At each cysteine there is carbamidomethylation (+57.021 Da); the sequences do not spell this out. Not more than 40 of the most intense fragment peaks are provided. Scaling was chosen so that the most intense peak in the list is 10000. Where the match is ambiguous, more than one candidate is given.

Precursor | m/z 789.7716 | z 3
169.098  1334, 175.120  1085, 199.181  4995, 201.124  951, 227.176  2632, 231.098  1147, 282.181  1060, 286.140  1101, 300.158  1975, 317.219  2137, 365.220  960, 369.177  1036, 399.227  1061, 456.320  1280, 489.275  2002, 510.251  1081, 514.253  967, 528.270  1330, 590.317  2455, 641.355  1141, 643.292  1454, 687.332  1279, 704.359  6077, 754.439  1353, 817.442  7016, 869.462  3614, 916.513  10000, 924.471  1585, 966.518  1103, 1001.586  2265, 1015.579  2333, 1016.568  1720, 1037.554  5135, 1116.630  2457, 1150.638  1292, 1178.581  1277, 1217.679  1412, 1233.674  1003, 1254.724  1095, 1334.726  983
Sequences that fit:
  LIEN[Deamidated]GLLDPALTTVVLNTGDGLK	good, 95%
PTMs: deamidation on N4 | Molecular formula: C105H179N25O36 | Theoretical neutral mass: 2366.2945 Da | Explained intensity: 76% | Cleavages seen: 15 of 22 | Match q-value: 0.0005 | From protein: Threonine synthase (thrC3, A0ABY3Z0Q9) | Position in protein: 378-400 | Neutral mass: 2366.293 Da
Fragment annotation:
169.10 PA internal
199.18 a2
201.12 TV internal
227.18 b2
282.18 PAL internal
286.14 N[Deamidated]GL internal
317.22 y3
399.23 N[Deamidated]GLL internal
528.27 b5
590.32 y6
641.36 b6
687.33 y7-NH3
704.36 y7
754.44 b7
817.44 y8
869.46 b8
916.51 y9
966.52 b9
1015.58 y10
1037.55 b10
1116.63 y11
1150.64 b11
1217.68 y12
1233.67 b12-H2O
1334.73 b13-H2O

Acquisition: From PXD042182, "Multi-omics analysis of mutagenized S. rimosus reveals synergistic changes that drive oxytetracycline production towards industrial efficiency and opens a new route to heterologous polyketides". The sample analysed here came from Streptomyces rimosus subsp. rimosus. The sample: material: cells. Digested with trypsin. Acquisition instrument: Q Exactive HF. Fragment m/z values are singly charged equivalents where a charge could be assigned, and as recorded otherwise.